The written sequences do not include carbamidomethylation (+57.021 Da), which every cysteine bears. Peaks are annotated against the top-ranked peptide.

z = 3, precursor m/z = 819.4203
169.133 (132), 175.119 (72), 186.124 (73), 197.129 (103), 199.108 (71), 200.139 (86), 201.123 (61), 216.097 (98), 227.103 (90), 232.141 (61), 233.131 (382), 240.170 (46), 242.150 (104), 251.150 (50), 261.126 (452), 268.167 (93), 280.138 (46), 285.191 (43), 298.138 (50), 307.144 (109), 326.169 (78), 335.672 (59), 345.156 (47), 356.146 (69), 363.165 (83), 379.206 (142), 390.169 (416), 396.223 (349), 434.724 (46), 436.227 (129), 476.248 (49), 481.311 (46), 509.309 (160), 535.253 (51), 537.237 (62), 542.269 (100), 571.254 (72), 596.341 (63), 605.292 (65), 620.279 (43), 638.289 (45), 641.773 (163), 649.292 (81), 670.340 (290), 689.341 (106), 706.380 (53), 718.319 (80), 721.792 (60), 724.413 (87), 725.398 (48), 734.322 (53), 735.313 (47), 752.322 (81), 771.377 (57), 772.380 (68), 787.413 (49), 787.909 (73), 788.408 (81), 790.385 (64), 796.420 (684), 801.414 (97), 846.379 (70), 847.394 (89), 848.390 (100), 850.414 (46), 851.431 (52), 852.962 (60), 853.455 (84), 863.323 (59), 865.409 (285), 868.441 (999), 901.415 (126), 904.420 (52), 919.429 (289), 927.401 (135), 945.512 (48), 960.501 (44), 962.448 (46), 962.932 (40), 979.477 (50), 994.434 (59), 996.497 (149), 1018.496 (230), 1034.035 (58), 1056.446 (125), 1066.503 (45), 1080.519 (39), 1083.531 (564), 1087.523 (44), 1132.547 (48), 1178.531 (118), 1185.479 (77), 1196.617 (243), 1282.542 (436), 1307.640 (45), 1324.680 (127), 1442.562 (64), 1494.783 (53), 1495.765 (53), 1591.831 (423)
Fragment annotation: y1+ +R 175.119, y2+ +G 232.141, y3+ +F 379.206, y4+ +G 436.227, y6+ +PH 670.340, y6++ 335.672, y7+ +T 771.377, y8+ +P 868.441, y8++ 434.724, y9+ +Q 996.497, y10+ +S 1083.531, y10++ 542.269, y11+ +I 1196.617, y12+ +Q 1324.680, y14+ +GL 1494.783, y15+ +P 1591.831, y15++ 796.420, y16++ +I 852.962, y18++ +TN 960.501, y19++ +F 1034.035, b2+ +M[Oxidation]L 261.126, b3+ +E 390.169, b4+ +F 537.237, b5+ +T 638.289, b6+ +N 752.322, b7+ +I 865.409, y9-NH3+ 979.477, y10-NH3+ 1066.503, y12-NH3+ 1307.640, y15-H2O++ 787.413, y15-NH3++ 787.909, b2-CH4SO+ 197.129, b3-CH4SO+ 326.169, b5-H2O+ 620.279, b6-H2O+ 734.322, b7-CH4SO+ 801.414, b7-H2O+ 847.394, b7-NH3+ 848.390, b21-H2O++ 1132.547, a2+ 233.131, int(PT) 199.108, int(IS) 201.123, int(TN) 216.097, int(LQ) 242.150, int(IPG) 268.167, int(FTN-H2O) 345.156, int(FTN) 363.165, int(PGLQ) 396.223, int(FTNI) 476.248, int(PGLQI) 509.309, int(PGLQIS) 596.341, y15-NH3++ isotope 788.408
Rank 1: M[Oxidation]LEFTNIPGLQISQPTPHGFGR
Confidence: 0.99
Modified residues: oxidation on M1; Molecular formula: C110H170N30O32S; Theoretical neutral mass: 2455.2318 Da; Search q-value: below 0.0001; Source protein: Small ribosomal subunit protein eS17 (100115357, A0A7M7GAB1); Protein positions: 108-129; Neutral mass: 2455.239 Da

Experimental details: The sample was taken from Nasonia vitripennis. Protease: trypsin. Data acquired on Q Exactive HF.